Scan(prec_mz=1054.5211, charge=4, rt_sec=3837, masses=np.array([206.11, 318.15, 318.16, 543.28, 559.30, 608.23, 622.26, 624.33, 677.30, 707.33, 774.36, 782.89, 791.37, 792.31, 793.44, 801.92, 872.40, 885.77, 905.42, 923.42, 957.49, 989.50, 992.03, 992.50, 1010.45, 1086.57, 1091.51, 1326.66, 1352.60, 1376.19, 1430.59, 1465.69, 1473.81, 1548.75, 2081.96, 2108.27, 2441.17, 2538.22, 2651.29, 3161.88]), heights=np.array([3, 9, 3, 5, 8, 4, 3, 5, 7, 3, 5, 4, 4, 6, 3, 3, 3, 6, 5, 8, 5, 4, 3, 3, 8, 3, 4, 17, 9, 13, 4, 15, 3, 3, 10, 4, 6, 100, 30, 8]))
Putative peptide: AMFEETTLSLNDLVLPIFVEEEIDDYKAVEAMPGVMR
Est. probability: 90%
PTMs: none
Precursor error: +0.9 ppm
Share of listed intensity explained: 61%
Cleavages seen: 11 of 36
Order not shown by the fragments: A1-L8, L10-D12, I17-V19, E20-I23, D24-A28, V29-M32, P33-R37
Peak annotations:
559.30,y5
989.50,y9
791.37,y14++
2081.96,y18
2441.17,y21
2538.22,y22
2651.29,y23
923.42,b8
1010.45,b9
1352.60,b12
1465.69,b13
872.40,y8-H2O
792.31,b7-H2O
905.42,b8-H2O

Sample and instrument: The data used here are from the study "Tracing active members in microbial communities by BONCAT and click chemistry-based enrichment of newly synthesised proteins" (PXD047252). Species in the dataset: Saccharomyces cerevisiae and Escherichia coli str. K-12 substr. W3110. Ball-mill lysis, acetone or methanol/chloroform protein extraction, click-chemistry biotin tagging, enrichment on amino acid-blocked streptavidin beads with DTT elution, FASP tryptic digestion; nanoLC timsTOF Pro in PASEF mode. Protease used: trypsin. Mass spectrometer: Bruker Daltonics timsTOF series.